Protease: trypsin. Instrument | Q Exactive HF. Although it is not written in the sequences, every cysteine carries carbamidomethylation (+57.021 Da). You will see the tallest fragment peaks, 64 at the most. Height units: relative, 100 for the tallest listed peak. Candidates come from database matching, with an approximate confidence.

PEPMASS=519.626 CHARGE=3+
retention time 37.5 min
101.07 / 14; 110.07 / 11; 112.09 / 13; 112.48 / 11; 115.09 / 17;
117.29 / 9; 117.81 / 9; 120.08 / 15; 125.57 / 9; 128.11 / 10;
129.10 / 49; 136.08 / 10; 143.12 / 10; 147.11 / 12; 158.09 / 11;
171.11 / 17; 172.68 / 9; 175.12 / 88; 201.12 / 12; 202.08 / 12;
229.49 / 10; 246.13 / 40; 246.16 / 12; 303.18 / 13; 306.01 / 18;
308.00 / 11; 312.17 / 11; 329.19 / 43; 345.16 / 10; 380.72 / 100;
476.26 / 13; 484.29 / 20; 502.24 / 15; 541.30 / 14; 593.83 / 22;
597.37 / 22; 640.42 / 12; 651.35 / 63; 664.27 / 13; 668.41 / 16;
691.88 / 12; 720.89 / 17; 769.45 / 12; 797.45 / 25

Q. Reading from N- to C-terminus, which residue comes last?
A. Arginine, symbol R.

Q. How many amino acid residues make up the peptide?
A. 13 residues in total.

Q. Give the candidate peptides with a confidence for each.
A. VRDLLAEQRFPGR
Posterior probability: 0.99

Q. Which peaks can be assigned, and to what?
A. imm Q (101.07), imm R-NH3 (112.09), b2-NH3++ (120.08), y1-NH3 (158.09), y1 (175.12), y3-NH3 (312.17), y3 (329.19), y6++ (380.72), y4 (476.26), b4 (484.29), b9++ (541.30), y10++ (593.83), b5 (597.37), y11++ (651.35), b6 (668.41), b12++ (691.88), y12-NH3++ (720.89), b7 (797.45)

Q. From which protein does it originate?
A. Protein THEM6 (THEM6, Q8WUY1), residues 41 to 53.

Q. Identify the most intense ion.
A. At m/z 380.72: y6++, corresponding to the last 6 residues (QRFPGR), charge 2+.